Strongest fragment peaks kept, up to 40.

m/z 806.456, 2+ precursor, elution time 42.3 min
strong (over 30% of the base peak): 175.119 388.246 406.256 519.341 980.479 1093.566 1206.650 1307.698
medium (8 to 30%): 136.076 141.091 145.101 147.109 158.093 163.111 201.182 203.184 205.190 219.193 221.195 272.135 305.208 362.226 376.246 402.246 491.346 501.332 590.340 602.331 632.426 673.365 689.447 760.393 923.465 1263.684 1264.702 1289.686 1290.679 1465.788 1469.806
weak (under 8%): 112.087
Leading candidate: (+304.21)-TLIGYSAAELNR (confidence 99%)
Mods: an iTRAQ 8-plex tag on the N-terminus | Calculated monoisotopic mass: 1610.8935 Da | Intensity explained: 52% | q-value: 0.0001 | Neutral mass: 1610.897 Da | Order not shown by the fragments: A8-E9, L10-N11
Ions assigned:
112.087,imm. R-NH3
136.076,imm. Y
158.093,y1-NH3
175.119,y1
272.135,y2-NH3
402.246,y3
406.256,b1
491.346,a2
501.332,b2-H2O
519.341,b2
602.331,y5
632.426,b3
673.365,y6
689.447,b4
760.393,y7
923.465,y8
980.479,y9
1093.566,y10
1206.650,y11

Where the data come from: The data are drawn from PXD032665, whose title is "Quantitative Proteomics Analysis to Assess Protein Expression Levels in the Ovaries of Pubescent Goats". The sample comes from Capra hircus. Recorded for this sample: strain: Anhui white goat; material: ovary; itraq mix: prepubertal and pubertal ovaries. For digestion, trypsin was used. The mass spectrometer used for acquisition was Q Exactive HF.